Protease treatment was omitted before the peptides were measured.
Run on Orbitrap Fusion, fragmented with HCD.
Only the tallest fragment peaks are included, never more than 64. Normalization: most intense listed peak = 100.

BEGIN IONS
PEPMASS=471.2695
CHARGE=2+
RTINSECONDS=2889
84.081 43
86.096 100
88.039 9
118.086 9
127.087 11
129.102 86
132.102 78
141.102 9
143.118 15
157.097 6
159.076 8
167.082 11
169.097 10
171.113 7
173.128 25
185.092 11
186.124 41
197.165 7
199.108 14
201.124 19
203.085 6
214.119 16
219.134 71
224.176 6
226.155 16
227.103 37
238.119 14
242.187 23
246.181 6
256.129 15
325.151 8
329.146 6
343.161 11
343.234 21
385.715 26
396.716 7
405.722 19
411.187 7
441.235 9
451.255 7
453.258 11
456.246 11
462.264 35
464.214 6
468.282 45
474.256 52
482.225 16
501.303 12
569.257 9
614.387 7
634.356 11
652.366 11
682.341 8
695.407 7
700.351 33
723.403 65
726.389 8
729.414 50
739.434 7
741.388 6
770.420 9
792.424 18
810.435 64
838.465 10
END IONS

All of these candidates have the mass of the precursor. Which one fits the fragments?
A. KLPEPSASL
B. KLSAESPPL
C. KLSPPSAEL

The answer is KLPEPSASL, option A. Matched b and y fragment ions: 10 for A, 5 for B and 5 for C.

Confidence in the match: very strong
Identified fragments: K-NH3 immonium (84.081); L/I immonium (86.096); y(1) (132.102); int. PS-CO (157.097); int. SA (159.076); int. PS-H2O (167.082); int. PS (185.092); int. PE-CO (199.108); y(2)-H2O (201.124); y(2) (219.134); b(2)-H2O (224.176); int. PE (227.103); int. PSA-H2O (238.119); b(2) (242.187); int. PSA (256.129); int. PSAS (343.161); b(8)-H2O^2 (396.716); b(8)^2 (405.722); int. PEPS (411.187); b(4)-NH3 (451.255); y(5)-H2O (456.246); precursor-H2O^2 (462.264); b(4) (468.282); y(5) (474.256); int. PEPSA (482.225); int. PEPSAS (569.257); b(6)-H2O (634.356); b(6) (652.366); y(7)-H2O (682.341); a(7) (695.407); y(7) (700.351); b(7) (723.403); b(8)-H2O (792.424); b(8) (810.435)
Likely also present: NVDISAPKV (2+, m/z 471.77): y(1) (118.086); b(2) (214.119); y(2) (246.181); b(3) (329.146); y(3) (343.234); y(5) (501.303); y(6) (614.387); y(7) (729.414)